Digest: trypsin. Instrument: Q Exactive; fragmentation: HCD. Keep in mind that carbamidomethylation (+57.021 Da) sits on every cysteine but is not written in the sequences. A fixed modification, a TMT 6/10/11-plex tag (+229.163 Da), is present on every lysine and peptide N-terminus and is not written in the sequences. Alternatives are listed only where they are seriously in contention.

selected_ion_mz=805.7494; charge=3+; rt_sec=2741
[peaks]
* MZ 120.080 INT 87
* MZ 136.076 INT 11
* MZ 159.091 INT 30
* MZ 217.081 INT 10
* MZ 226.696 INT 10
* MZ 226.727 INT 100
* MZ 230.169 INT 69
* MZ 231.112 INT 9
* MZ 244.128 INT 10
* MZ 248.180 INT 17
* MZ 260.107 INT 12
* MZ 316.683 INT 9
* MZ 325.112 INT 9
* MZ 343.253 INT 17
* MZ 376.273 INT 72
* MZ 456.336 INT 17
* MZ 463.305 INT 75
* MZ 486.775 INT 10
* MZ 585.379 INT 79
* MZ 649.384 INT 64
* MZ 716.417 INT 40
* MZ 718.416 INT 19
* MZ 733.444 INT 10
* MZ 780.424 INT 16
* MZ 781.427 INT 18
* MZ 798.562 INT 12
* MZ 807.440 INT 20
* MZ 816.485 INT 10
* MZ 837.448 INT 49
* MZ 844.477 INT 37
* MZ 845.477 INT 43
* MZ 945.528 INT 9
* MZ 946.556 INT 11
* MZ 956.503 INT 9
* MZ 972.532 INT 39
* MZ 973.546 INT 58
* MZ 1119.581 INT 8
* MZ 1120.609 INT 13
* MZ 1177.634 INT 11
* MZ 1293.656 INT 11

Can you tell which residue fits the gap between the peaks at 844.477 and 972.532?
The gap comes to 128.055. The residue that fits is glutamine (Q), residue mass 128.059.

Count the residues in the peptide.
17 residues in total.

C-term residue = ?
Lysine (K).

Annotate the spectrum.
120.08 is F immonium, 585.38 is b3, 463.31 is y2, 376.27 is y1, 230.17 is cleaved tag, 649.38 is y3, 837.45 is y5, 716.42 is b4, 972.53 is b6, 844.48 is b5, 159.09 is W immonium, 456.34 is b2, 343.25 is b1, 780.42 is y4, 260.11 is int MQ, 816.49 is a5, 244.13 is int SVG, 217.08 is int DT, 316.68 is y3-NH3^2

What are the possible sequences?
  LLEMQQFGDTSVGMWSK (almost certain, 99%)